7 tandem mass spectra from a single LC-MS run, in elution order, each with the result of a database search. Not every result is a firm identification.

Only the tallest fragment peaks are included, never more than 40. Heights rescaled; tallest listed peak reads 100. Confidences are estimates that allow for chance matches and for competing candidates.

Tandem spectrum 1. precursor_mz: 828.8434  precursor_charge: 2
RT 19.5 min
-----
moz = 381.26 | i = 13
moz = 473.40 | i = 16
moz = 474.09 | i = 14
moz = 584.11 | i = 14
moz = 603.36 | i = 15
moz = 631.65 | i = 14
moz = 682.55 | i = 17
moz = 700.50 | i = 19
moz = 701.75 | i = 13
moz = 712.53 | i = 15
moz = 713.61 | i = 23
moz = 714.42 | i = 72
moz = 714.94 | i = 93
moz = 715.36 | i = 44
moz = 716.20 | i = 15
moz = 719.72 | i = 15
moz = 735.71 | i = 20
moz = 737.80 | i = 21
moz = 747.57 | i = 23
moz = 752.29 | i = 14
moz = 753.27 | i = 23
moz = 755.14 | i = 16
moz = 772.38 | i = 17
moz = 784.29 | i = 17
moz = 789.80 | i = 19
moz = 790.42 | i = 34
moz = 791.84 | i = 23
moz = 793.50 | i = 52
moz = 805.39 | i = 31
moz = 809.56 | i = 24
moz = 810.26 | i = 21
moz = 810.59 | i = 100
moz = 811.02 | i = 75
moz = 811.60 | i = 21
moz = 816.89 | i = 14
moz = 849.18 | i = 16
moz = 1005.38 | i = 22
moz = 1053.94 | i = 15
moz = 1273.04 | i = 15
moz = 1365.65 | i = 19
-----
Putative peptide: SDSTTC[+57.0215]GVNNSSDGQK
Match confidence: 0.60
Ion assignments:
-----
moz = 381.26 | i = 13 | assignment = ?
moz = 473.40 | i = 16 | assignment = ?
moz = 474.09 | i = 14 | assignment = b5-H2O
moz = 584.11 | i = 14 | assignment = ?
moz = 603.36 | i = 15 | assignment = ?
moz = 631.65 | i = 14 | assignment = ?
moz = 682.55 | i = 17 | assignment = ?
moz = 700.50 | i = 19 | assignment = ?
moz = 701.75 | i = 13 | assignment = ?
moz = 712.53 | i = 15 | assignment = ?
moz = 713.61 | i = 23 | assignment = ?
moz = 714.42 | i = 72 | assignment = ?
moz = 714.94 | i = 93 | assignment = ?
moz = 715.36 | i = 44 | assignment = ?
moz = 716.20 | i = 15 | assignment = ?
moz = 719.72 | i = 15 | assignment = ?
moz = 735.71 | i = 20 | assignment = ?
moz = 737.80 | i = 21 | assignment = ?
moz = 747.57 | i = 23 | assignment = ?
moz = 752.29 | i = 14 | assignment = ?
moz = 753.27 | i = 23 | assignment = ?
moz = 755.14 | i = 16 | assignment = ?
moz = 772.38 | i = 17 | assignment = ?
moz = 784.29 | i = 17 | assignment = ?
moz = 789.80 | i = 19 | assignment = ?
moz = 790.42 | i = 34 | assignment = ?
moz = 791.84 | i = 23 | assignment = ?
moz = 793.50 | i = 52 | assignment = ?
moz = 805.39 | i = 31 | assignment = ?
moz = 809.56 | i = 24 | assignment = ?
moz = 810.26 | i = 21 | assignment = ?
moz = 810.59 | i = 100 | assignment = ?
moz = 811.02 | i = 75 | assignment = ?
moz = 811.60 | i = 21 | assignment = ?
moz = 816.89 | i = 14 | assignment = ?
moz = 849.18 | i = 16 | assignment = y8
moz = 1005.38 | i = 22 | assignment = y10
moz = 1053.94 | i = 15 | assignment = ?
moz = 1273.04 | i = 15 | assignment = ?
moz = 1365.65 | i = 19 | assignment = ?
-----

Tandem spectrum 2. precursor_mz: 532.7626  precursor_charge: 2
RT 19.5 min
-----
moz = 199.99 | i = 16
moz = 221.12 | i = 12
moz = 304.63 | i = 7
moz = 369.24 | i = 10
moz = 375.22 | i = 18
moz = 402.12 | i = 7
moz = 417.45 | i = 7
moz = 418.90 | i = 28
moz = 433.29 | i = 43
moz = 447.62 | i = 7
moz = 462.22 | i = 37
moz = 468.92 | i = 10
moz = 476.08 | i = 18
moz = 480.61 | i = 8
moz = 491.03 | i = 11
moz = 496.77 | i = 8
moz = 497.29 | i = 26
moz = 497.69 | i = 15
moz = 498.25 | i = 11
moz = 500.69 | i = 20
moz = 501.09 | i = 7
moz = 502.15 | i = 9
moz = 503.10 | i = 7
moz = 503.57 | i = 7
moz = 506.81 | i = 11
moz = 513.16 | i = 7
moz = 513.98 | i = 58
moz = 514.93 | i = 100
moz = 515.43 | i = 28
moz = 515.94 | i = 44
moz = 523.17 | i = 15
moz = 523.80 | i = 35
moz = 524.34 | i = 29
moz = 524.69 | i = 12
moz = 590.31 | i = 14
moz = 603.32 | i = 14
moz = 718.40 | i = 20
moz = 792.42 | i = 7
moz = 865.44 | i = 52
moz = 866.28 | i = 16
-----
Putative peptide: AQM[+15.9949]QQSSLR
Match confidence: 0.99
Mods: oxidation on M3; Formula: C41H73N15O16S; Cleavages seen: 6 of 8; Residues the ladder does not order: S7-R9
Ion assignments:
-----
moz = 199.99 | i = 16 | assignment = b2
moz = 221.12 | i = 12 | assignment = ?
moz = 304.63 | i = 7 | assignment = ?
moz = 369.24 | i = 10 | assignment = ?
moz = 375.22 | i = 18 | assignment = y3
moz = 402.12 | i = 7 | assignment = ?
moz = 417.45 | i = 7 | assignment = ?
moz = 418.90 | i = 28 | assignment = ?
moz = 433.29 | i = 43 | assignment = y7^2
moz = 447.62 | i = 7 | assignment = ?
moz = 462.22 | i = 37 | assignment = y4
moz = 468.92 | i = 10 | assignment = ?
moz = 476.08 | i = 18 | assignment = ?
moz = 480.61 | i = 8 | assignment = ?
moz = 491.03 | i = 11 | assignment = ?
moz = 496.77 | i = 8 | assignment = ?
moz = 497.29 | i = 26 | assignment = y8^2
moz = 497.69 | i = 15 | assignment = ?
moz = 498.25 | i = 11 | assignment = ?
moz = 500.69 | i = 20 | assignment = ?
moz = 501.09 | i = 7 | assignment = ?
moz = 502.15 | i = 9 | assignment = ?
moz = 503.10 | i = 7 | assignment = ?
moz = 503.57 | i = 7 | assignment = ?
moz = 506.81 | i = 11 | assignment = ?
moz = 513.16 | i = 7 | assignment = ?
moz = 513.98 | i = 58 | assignment = ?
moz = 514.93 | i = 100 | assignment = ?
moz = 515.43 | i = 28 | assignment = ?
moz = 515.94 | i = 44 | assignment = ?
moz = 523.17 | i = 15 | assignment = ?
moz = 523.80 | i = 35 | assignment = precursor-H2O^2
moz = 524.34 | i = 29 | assignment = ?
moz = 524.69 | i = 12 | assignment = ?
moz = 590.31 | i = 14 | assignment = y5
moz = 603.32 | i = 14 | assignment = b5
moz = 718.40 | i = 20 | assignment = y6
moz = 792.42 | i = 7 | assignment = ?
moz = 865.44 | i = 52 | assignment = y7
moz = 866.28 | i = 16 | assignment = y7 isotope
-----

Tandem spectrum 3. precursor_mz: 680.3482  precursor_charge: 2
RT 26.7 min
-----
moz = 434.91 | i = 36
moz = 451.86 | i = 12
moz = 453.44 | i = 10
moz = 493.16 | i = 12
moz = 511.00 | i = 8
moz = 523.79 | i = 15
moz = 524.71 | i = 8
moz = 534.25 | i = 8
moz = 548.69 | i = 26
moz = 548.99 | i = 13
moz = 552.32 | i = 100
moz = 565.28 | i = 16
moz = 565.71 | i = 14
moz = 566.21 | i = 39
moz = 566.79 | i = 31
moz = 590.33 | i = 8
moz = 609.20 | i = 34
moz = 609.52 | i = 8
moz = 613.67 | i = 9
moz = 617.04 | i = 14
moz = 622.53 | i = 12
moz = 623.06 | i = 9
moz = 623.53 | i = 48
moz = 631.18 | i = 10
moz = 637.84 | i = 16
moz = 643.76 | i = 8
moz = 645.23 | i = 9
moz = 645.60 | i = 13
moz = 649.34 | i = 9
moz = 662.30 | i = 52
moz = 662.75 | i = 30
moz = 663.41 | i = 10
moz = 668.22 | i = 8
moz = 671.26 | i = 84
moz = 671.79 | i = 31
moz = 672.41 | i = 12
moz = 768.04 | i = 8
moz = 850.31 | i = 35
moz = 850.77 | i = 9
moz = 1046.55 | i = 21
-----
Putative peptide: AANGPVSSSNSLQK
Match confidence: 0.90
Mods: none; Formula: C55H94N18O22; Cleavages seen: 4 of 13; Residues the ladder does not order: P5-V6, S7-K14
Ion assignments:
-----
moz = 434.91 | i = 36 | assignment = ?
moz = 451.86 | i = 12 | assignment = ?
moz = 453.44 | i = 10 | assignment = ?
moz = 493.16 | i = 12 | assignment = b6-NH3
moz = 511.00 | i = 8 | assignment = ?
moz = 523.79 | i = 15 | assignment = y10^2
moz = 524.71 | i = 8 | assignment = ?
moz = 534.25 | i = 8 | assignment = ?
moz = 548.69 | i = 26 | assignment = ?
moz = 548.99 | i = 13 | assignment = ?
moz = 552.32 | i = 100 | assignment = y11^2
moz = 565.28 | i = 16 | assignment = ?
moz = 565.71 | i = 14 | assignment = ?
moz = 566.21 | i = 39 | assignment = ?
moz = 566.79 | i = 31 | assignment = ?
moz = 590.33 | i = 8 | assignment = ?
moz = 609.20 | i = 34 | assignment = y12^2
moz = 609.52 | i = 8 | assignment = ?
moz = 613.67 | i = 9 | assignment = ?
moz = 617.04 | i = 14 | assignment = ?
moz = 622.53 | i = 12 | assignment = ?
moz = 623.06 | i = 9 | assignment = ?
moz = 623.53 | i = 48 | assignment = ?
moz = 631.18 | i = 10 | assignment = ?
moz = 637.84 | i = 16 | assignment = ?
moz = 643.76 | i = 8 | assignment = ?
moz = 645.23 | i = 9 | assignment = ?
moz = 645.60 | i = 13 | assignment = ?
moz = 649.34 | i = 9 | assignment = ?
moz = 662.30 | i = 52 | assignment = ?
moz = 662.75 | i = 30 | assignment = ?
moz = 663.41 | i = 10 | assignment = ?
moz = 668.22 | i = 8 | assignment = ?
moz = 671.26 | i = 84 | assignment = precursor-H2O^2
moz = 671.79 | i = 31 | assignment = ?
moz = 672.41 | i = 12 | assignment = ?
moz = 768.04 | i = 8 | assignment = ?
moz = 850.31 | i = 35 | assignment = y8
moz = 850.77 | i = 9 | assignment = ?
moz = 1046.55 | i = 21 | assignment = y10
-----

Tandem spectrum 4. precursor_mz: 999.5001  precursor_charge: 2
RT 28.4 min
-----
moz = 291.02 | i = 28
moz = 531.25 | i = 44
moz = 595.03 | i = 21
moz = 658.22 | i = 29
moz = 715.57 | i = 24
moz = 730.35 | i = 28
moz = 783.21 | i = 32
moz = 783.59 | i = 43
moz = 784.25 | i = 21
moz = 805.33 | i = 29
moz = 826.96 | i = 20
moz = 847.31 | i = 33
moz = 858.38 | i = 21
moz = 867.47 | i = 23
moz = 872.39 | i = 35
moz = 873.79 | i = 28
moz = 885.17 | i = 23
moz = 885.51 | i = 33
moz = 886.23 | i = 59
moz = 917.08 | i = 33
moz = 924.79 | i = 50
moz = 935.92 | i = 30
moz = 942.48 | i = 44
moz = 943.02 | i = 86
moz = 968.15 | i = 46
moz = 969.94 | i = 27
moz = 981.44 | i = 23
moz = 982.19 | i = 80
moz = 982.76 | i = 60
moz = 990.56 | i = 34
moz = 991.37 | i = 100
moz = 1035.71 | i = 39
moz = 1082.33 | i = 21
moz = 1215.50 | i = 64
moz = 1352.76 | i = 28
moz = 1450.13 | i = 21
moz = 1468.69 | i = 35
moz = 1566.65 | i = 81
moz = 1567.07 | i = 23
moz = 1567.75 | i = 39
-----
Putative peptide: AVITTYEGKHDHDVPTSK
Match confidence: 0.90
Mods: none; Formula: C87H136N24O30; Cleavages seen: 6 of 17; Residues the ladder does not order: A1-I3, T4-K9, H10-D11, P15-K18
Ion assignments:
-----
moz = 291.02 | i = 28 | assignment = ?
moz = 531.25 | i = 44 | assignment = y5
moz = 595.03 | i = 21 | assignment = ?
moz = 658.22 | i = 29 | assignment = ?
moz = 715.57 | i = 24 | assignment = ?
moz = 730.35 | i = 28 | assignment = ?
moz = 783.21 | i = 32 | assignment = y7
moz = 783.59 | i = 43 | assignment = ?
moz = 784.25 | i = 21 | assignment = ?
moz = 805.33 | i = 29 | assignment = ?
moz = 826.96 | i = 20 | assignment = ?
moz = 847.31 | i = 33 | assignment = ?
moz = 858.38 | i = 21 | assignment = y15^2
moz = 867.47 | i = 23 | assignment = ?
moz = 872.39 | i = 35 | assignment = ?
moz = 873.79 | i = 28 | assignment = ?
moz = 885.17 | i = 23 | assignment = ?
moz = 885.51 | i = 33 | assignment = ?
moz = 886.23 | i = 59 | assignment = ?
moz = 917.08 | i = 33 | assignment = ?
moz = 924.79 | i = 50 | assignment = ?
moz = 935.92 | i = 30 | assignment = ?
moz = 942.48 | i = 44 | assignment = ?
moz = 943.02 | i = 86 | assignment = ?
moz = 968.15 | i = 46 | assignment = ?
moz = 969.94 | i = 27 | assignment = ?
moz = 981.44 | i = 23 | assignment = ?
moz = 982.19 | i = 80 | assignment = ?
moz = 982.76 | i = 60 | assignment = ?
moz = 990.56 | i = 34 | assignment = precursor-H2O^2
moz = 991.37 | i = 100 | assignment = precursor-NH3^2
moz = 1035.71 | i = 39 | assignment = y9
moz = 1082.33 | i = 21 | assignment = b10-H2O
moz = 1215.50 | i = 64 | assignment = b11
moz = 1352.76 | i = 28 | assignment = b12
moz = 1450.13 | i = 21 | assignment = ?
moz = 1468.69 | i = 35 | assignment = ?
moz = 1566.65 | i = 81 | assignment = b14
moz = 1567.07 | i = 23 | assignment = ?
moz = 1567.75 | i = 39 | assignment = ?
-----

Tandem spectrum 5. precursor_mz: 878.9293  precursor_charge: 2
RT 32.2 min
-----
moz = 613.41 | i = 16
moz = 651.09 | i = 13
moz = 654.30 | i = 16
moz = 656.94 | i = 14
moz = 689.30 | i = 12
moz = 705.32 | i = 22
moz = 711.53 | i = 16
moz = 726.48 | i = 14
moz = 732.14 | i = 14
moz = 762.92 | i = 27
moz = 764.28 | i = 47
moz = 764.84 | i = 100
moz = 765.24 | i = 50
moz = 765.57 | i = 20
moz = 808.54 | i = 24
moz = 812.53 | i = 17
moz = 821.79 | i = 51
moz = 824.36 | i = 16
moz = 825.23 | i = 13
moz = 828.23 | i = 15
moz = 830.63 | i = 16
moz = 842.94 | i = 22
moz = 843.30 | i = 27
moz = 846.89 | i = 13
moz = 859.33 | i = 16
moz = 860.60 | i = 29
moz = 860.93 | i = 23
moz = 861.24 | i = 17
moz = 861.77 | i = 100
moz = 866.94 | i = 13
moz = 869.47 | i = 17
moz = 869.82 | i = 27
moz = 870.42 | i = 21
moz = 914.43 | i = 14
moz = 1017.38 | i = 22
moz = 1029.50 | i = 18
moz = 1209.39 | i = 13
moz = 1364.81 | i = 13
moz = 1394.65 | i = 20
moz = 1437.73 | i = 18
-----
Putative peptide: SFKHLDDHEVDISSK
Match confidence: 0.90
Mods: none; Formula: C76H117N21O27; Cleavages seen: 4 of 14; Residues the ladder does not order: S1-K3, H4-L5, H8-K15
Ion assignments:
-----
moz = 613.41 | i = 16 | assignment = b5
moz = 651.09 | i = 13 | assignment = ?
moz = 654.30 | i = 16 | assignment = ?
moz = 656.94 | i = 14 | assignment = ?
moz = 689.30 | i = 12 | assignment = ?
moz = 705.32 | i = 22 | assignment = ?
moz = 711.53 | i = 16 | assignment = ?
moz = 726.48 | i = 14 | assignment = ?
moz = 732.14 | i = 14 | assignment = ?
moz = 762.92 | i = 27 | assignment = ?
moz = 764.28 | i = 47 | assignment = ?
moz = 764.84 | i = 100 | assignment = ?
moz = 765.24 | i = 50 | assignment = ?
moz = 765.57 | i = 20 | assignment = ?
moz = 808.54 | i = 24 | assignment = ?
moz = 812.53 | i = 17 | assignment = ?
moz = 821.79 | i = 51 | assignment = ?
moz = 824.36 | i = 16 | assignment = ?
moz = 825.23 | i = 13 | assignment = ?
moz = 828.23 | i = 15 | assignment = ?
moz = 830.63 | i = 16 | assignment = ?
moz = 842.94 | i = 22 | assignment = ?
moz = 843.30 | i = 27 | assignment = b7
moz = 846.89 | i = 13 | assignment = ?
moz = 859.33 | i = 16 | assignment = ?
moz = 860.60 | i = 29 | assignment = ?
moz = 860.93 | i = 23 | assignment = ?
moz = 861.24 | i = 17 | assignment = ?
moz = 861.77 | i = 100 | assignment = ?
moz = 866.94 | i = 13 | assignment = ?
moz = 869.47 | i = 17 | assignment = ?
moz = 869.82 | i = 27 | assignment = precursor-H2O^2
moz = 870.42 | i = 21 | assignment = ?
moz = 914.43 | i = 14 | assignment = y8
moz = 1017.38 | i = 22 | assignment = ?
moz = 1029.50 | i = 18 | assignment = y9
moz = 1209.39 | i = 13 | assignment = ?
moz = 1364.81 | i = 13 | assignment = ?
moz = 1394.65 | i = 20 | assignment = y12
moz = 1437.73 | i = 18 | assignment = ?
-----

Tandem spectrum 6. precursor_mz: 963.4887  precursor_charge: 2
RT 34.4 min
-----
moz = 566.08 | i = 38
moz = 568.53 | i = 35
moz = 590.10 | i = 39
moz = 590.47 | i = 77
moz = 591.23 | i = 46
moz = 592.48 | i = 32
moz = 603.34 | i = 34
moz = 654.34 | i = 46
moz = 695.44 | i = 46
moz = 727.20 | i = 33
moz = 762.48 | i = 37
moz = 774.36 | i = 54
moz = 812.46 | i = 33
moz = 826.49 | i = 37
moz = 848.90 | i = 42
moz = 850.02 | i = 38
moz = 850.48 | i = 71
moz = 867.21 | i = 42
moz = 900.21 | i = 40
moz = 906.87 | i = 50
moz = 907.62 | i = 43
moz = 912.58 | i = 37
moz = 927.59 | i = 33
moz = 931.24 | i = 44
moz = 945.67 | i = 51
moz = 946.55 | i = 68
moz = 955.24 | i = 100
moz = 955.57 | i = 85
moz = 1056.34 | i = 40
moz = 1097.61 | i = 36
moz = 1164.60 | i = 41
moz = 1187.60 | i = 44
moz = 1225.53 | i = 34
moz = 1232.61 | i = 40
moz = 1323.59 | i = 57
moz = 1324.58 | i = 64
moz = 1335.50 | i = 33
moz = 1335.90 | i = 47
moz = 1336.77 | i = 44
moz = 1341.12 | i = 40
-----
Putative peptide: RGQIPGGNSNGDAVVEVEK
Match confidence: 0.60
Ion assignments:
-----
moz = 566.08 | i = 38 | assignment = ?
moz = 568.53 | i = 35 | assignment = ?
moz = 590.10 | i = 39 | assignment = ?
moz = 590.47 | i = 77 | assignment = ?
moz = 591.23 | i = 46 | assignment = ?
moz = 592.48 | i = 32 | assignment = ?
moz = 603.34 | i = 34 | assignment = y5
moz = 654.34 | i = 46 | assignment = ?
moz = 695.44 | i = 46 | assignment = ?
moz = 727.20 | i = 33 | assignment = ?
moz = 762.48 | i = 37 | assignment = ?
moz = 774.36 | i = 54 | assignment = ?
moz = 812.46 | i = 33 | assignment = ?
moz = 826.49 | i = 37 | assignment = ?
moz = 848.90 | i = 42 | assignment = ?
moz = 850.02 | i = 38 | assignment = ?
moz = 850.48 | i = 71 | assignment = ?
moz = 867.21 | i = 42 | assignment = ?
moz = 900.21 | i = 40 | assignment = ?
moz = 906.87 | i = 50 | assignment = ?
moz = 907.62 | i = 43 | assignment = ?
moz = 912.58 | i = 37 | assignment = ?
moz = 927.59 | i = 33 | assignment = ?
moz = 931.24 | i = 44 | assignment = ?
moz = 945.67 | i = 51 | assignment = y9
moz = 946.55 | i = 68 | assignment = ?
moz = 955.24 | i = 100 | assignment = ?
moz = 955.57 | i = 85 | assignment = ?
moz = 1056.34 | i = 40 | assignment = ?
moz = 1097.61 | i = 36 | assignment = ?
moz = 1164.60 | i = 41 | assignment = ?
moz = 1187.60 | i = 44 | assignment = ?
moz = 1225.53 | i = 34 | assignment = ?
moz = 1232.61 | i = 40 | assignment = ?
moz = 1323.59 | i = 57 | assignment = b14
moz = 1324.58 | i = 64 | assignment = ?
moz = 1335.50 | i = 33 | assignment = ?
moz = 1335.90 | i = 47 | assignment = ?
moz = 1336.77 | i = 44 | assignment = ?
moz = 1341.12 | i = 40 | assignment = ?
-----

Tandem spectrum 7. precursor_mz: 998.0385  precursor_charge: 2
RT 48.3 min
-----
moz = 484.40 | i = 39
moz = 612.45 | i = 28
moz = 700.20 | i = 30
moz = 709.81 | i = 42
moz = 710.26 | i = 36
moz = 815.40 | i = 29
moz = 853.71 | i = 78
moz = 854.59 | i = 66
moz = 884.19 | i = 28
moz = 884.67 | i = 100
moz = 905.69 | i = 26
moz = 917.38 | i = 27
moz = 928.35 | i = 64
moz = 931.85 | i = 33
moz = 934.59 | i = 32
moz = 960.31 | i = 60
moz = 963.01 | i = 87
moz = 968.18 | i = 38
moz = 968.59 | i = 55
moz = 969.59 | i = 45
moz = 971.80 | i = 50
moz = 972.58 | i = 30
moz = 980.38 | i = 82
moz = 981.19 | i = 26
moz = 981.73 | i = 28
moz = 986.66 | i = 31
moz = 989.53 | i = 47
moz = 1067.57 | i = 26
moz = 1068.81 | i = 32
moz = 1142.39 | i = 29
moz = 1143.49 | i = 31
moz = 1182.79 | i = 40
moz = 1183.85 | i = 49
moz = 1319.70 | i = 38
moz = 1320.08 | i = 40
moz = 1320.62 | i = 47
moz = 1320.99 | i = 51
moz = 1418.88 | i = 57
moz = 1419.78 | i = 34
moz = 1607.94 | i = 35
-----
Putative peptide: AYDQVVHDVDLQKLPVR
Match confidence: 0.99
Mods: none; Formula: C89H143N25O27; Cleavages seen: 8 of 16; Residues the ladder does not order: A1-V5, L11-Q12, L14-R17
Ion assignments:
-----
moz = 484.40 | i = 39 | assignment = y4
moz = 612.45 | i = 28 | assignment = y5
moz = 700.20 | i = 30 | assignment = ?
moz = 709.81 | i = 42 | assignment = ?
moz = 710.26 | i = 36 | assignment = y12^2
moz = 815.40 | i = 29 | assignment = ?
moz = 853.71 | i = 78 | assignment = y7
moz = 854.59 | i = 66 | assignment = ?
moz = 884.19 | i = 28 | assignment = ?
moz = 884.67 | i = 100 | assignment = ?
moz = 905.69 | i = 26 | assignment = ?
moz = 917.38 | i = 27 | assignment = ?
moz = 928.35 | i = 64 | assignment = b8
moz = 931.85 | i = 33 | assignment = ?
moz = 934.59 | i = 32 | assignment = ?
moz = 960.31 | i = 60 | assignment = ?
moz = 963.01 | i = 87 | assignment = ?
moz = 968.18 | i = 38 | assignment = ?
moz = 968.59 | i = 55 | assignment = y8
moz = 969.59 | i = 45 | assignment = ?
moz = 971.80 | i = 50 | assignment = ?
moz = 972.58 | i = 30 | assignment = ?
moz = 980.38 | i = 82 | assignment = ?
moz = 981.19 | i = 26 | assignment = ?
moz = 981.73 | i = 28 | assignment = ?
moz = 986.66 | i = 31 | assignment = ?
moz = 989.53 | i = 47 | assignment = ?
moz = 1067.57 | i = 26 | assignment = y9
moz = 1068.81 | i = 32 | assignment = ?
moz = 1142.39 | i = 29 | assignment = b10
moz = 1143.49 | i = 31 | assignment = ?
moz = 1182.79 | i = 40 | assignment = y10
moz = 1183.85 | i = 49 | assignment = ?
moz = 1319.70 | i = 38 | assignment = ?
moz = 1320.08 | i = 40 | assignment = y11
moz = 1320.62 | i = 47 | assignment = ?
moz = 1320.99 | i = 51 | assignment = ?
moz = 1418.88 | i = 57 | assignment = y12
moz = 1419.78 | i = 34 | assignment = y12 isotope
moz = 1607.94 | i = 35 | assignment = ?
-----

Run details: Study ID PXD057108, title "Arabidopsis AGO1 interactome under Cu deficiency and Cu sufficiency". Sample organism: Arabidopsis thaliana. The study searches for proteins interacting with ARGONAUTE 1 (AGO1) in Arabidopsis seedlings grown under copper deficiency or copper sufficiency. Twin-Strep-tagged AGO1 complexes from independent transgenic lines were affinity purified and identified by tandem MS, with a TST-GFP line as a control for nonspecific binding. Seedlings grown 12 days on Cu-sufficient or Cu-deficient plates; TST-AGO1 complexes purified on Strep-Tactin XT; short SDS-PAGE, in-gel trypsin digestion, C18 desalting; nanoLC C18 60 min gradient, Orbitrap Fusion positive DDA Top50 with CID ion-trap MS/MS. Sample details: strain: Col-0; material: seedlings; time: 12 days growth; extract: Strep-Tactin affinity purification of TST-AGO1 complexes. The protease here was trypsin. Spectra from Orbitrap Fusion, fragmentation method CID. MS2 resolution: low (0.5 m/z tolerance).